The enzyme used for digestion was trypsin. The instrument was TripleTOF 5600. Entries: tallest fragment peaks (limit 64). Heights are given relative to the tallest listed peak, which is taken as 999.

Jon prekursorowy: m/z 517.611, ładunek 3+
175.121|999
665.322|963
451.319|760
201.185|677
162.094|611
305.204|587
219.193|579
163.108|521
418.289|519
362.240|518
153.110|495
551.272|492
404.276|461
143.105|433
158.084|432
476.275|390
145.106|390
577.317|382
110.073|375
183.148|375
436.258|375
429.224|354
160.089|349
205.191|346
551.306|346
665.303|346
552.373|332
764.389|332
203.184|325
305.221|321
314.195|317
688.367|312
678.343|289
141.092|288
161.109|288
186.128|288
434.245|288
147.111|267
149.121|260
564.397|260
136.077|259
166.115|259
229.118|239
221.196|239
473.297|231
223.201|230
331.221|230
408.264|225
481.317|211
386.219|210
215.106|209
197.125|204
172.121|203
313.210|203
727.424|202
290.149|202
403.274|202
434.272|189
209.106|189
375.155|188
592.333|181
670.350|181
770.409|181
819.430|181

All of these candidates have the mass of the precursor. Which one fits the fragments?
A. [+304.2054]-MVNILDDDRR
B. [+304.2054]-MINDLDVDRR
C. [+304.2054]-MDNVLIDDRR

C. Matches (b and y ions) = 4 for A, 4 for B and 7 for C.

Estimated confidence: almost certain, 99%
Ion assignments: 175.121: y1, 331.221: y2, 166.115: y2++, 436.258: b1, 551.272: b2, 665.322: b3, 764.389: b4, 313.210: y2-H2O, 314.195: y2-NH3, 429.224: y3-NH3, 770.409: y6-NH3, 408.264: a1